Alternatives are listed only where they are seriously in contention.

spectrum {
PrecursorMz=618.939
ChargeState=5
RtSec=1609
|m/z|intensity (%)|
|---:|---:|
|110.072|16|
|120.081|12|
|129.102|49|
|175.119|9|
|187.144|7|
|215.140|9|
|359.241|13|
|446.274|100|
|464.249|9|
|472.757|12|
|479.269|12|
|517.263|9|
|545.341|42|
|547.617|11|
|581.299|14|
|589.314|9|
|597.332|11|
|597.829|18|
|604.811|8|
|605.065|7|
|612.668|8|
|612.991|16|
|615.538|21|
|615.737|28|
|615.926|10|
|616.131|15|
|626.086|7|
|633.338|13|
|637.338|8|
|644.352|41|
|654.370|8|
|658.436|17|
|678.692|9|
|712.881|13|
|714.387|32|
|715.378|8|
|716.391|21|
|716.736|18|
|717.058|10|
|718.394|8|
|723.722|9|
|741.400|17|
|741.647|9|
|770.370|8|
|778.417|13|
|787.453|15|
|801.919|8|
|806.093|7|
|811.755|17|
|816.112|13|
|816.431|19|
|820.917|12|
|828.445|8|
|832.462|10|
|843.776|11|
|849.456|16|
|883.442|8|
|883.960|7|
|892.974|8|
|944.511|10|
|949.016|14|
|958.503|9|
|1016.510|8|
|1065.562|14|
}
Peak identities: 175.12 y1, 359.24 y3, 446.27 y4, 545.34 y5, 1065.56 y9, 597.33 y10(2+), 714.39 y12(2+), 828.45 y14(2+), 949.02 y16(2+), 678.69 y17(3+), 716.39 y18(3+), 778.42 y20(3+), 816.11 y21(3+), 517.26 b5, 944.51 b9, 472.76 b9(2+), 597.83 b11(2+), 654.37 b12(2+), 718.39 b13(2+), 479.27 b13(3+), 832.46 b15(2+), 633.34 b17(3+), 811.76 b21(3+), 849.46 b22(3+), 883.96 y15-17(2+), 464.25 b9-17(2+), 589.31 b11-17(2+), 615.54 parent-17(5+), 110.07 immonium H, 615.74 parent-17(5+) 13C
Shortlist: {"KTDTAKLADIHLQVEPHKDYELVSALR": 0.99}
Modifications: none | Molecular formula: C137H224N38O43 | Calculated monoisotopic mass: 3089.6509 Da | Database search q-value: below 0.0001 | Protein: Tungsten-containing formylmethanofuran dehydrogenase 2 subunit B (fwdB, Q6LWL8) | Location: 191-217 | Order not shown by the fragments: K1-A5, A8-D9, V14-E15, P16-H17, D19-E21, A25-L26

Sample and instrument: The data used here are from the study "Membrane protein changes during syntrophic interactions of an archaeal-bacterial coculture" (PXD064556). Species in the dataset: Nitratidesulfovibrio vulgaris str. Hildenborough and Methanococcus maripaludis S2. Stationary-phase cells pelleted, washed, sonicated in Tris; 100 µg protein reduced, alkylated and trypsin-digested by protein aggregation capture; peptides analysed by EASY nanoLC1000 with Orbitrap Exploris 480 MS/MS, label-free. Digestion protease: trypsin. The instrument in this experiment was Orbitrap Exploris 480; ions were fragmented by HCD.